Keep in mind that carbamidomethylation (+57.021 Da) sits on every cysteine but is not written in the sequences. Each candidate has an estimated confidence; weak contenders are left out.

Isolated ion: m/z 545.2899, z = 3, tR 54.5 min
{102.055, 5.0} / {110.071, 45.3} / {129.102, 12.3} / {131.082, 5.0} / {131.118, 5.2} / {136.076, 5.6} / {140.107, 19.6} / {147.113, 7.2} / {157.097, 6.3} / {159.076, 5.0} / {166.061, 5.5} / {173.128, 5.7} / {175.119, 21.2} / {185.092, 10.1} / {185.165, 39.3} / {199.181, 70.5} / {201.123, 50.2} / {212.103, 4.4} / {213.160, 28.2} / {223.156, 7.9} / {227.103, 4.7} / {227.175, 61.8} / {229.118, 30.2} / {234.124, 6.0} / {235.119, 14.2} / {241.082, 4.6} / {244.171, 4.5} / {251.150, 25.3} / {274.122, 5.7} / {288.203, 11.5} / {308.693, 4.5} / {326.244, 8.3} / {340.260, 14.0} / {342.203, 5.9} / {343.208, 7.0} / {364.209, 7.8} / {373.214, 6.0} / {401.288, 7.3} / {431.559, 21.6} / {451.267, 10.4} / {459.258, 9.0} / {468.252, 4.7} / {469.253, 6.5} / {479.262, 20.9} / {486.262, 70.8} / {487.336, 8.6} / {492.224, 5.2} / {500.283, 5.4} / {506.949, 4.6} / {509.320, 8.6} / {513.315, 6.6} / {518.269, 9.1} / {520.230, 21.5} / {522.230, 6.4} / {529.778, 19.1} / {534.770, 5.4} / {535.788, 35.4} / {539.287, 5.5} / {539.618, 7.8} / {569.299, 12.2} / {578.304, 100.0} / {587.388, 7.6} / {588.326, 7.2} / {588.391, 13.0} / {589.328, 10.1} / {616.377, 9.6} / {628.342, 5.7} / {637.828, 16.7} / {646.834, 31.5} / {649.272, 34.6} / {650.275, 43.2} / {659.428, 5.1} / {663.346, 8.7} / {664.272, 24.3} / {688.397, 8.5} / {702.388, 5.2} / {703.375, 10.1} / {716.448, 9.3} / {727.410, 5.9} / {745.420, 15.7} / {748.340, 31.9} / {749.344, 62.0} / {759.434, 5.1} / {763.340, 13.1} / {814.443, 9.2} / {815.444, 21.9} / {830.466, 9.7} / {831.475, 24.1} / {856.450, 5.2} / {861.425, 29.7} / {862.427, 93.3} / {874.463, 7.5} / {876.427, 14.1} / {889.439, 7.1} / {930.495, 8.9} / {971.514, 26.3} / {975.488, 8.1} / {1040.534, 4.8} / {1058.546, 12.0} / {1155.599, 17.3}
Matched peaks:
| m/z | ion |
|---|---|
| 147.113 | y1 |
| 487.336 | y3 |
| 244.171 | y3^2 |
| 616.377 | y4 |
| 308.693 | y4^2 |
| 745.420 | y5 |
| 373.214 | y5^2 |
| 874.463 | y6 |
| 971.514 | y7 |
| 486.262 | y7^2 |
| 1058.546 | y8 |
| 529.778 | y8^2 |
| 1155.599 | y9 |
| 578.304 | y9^2 |
| 646.834 | y10^2 |
| 431.559 | y10^3 |
| 703.375 | y11^2 |
| 469.253 | y11^3 |
| 506.949 | y12^3 |
| 229.118 | b2 |
| 342.203 | b3 |
| 479.262 | b4 |
| 663.346 | b6 |
| 889.439 | b8 |
| 129.102 | y1-18 |
| 727.410 | y5-18 |
| 364.209 | y5-18^2 |
| 856.450 | y6-18 |
| 1040.534 | y8-18 |
| 569.299 | y9-18^2 |
| 637.828 | y10-18^2 |
| 201.123 | a2 |
| 451.267 | a4 |
| 539.287 | prec-18^3 |
| 539.618 | prec-17^3 |
| 102.055 | E immonium |
| 110.071 | H immonium |
Suggested sequence: DLLHPSPEEEK[Propionyl]RK
Chance of being right: 90%
Other candidates: none
Precursor mass error: +0.4 ppm
Intensity explained: 38%
Bond coverage: 11 of 12
Species: Homo sapiens

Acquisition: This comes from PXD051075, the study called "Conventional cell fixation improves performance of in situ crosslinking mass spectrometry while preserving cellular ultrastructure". Organisms in this study: Escherichia coli and Homo sapiens. Sample details: strain: A549; material: cells; treatment: 4% formaldehyde fixation; dose: 1 mM labeling reagent; time: 30 min labeling; medium: Ham's F-12K with 10% FBS. enzyme=trypsin. The peptide ions were fragmented by HCD; the mass spectrometer was Orbitrap Eclipse.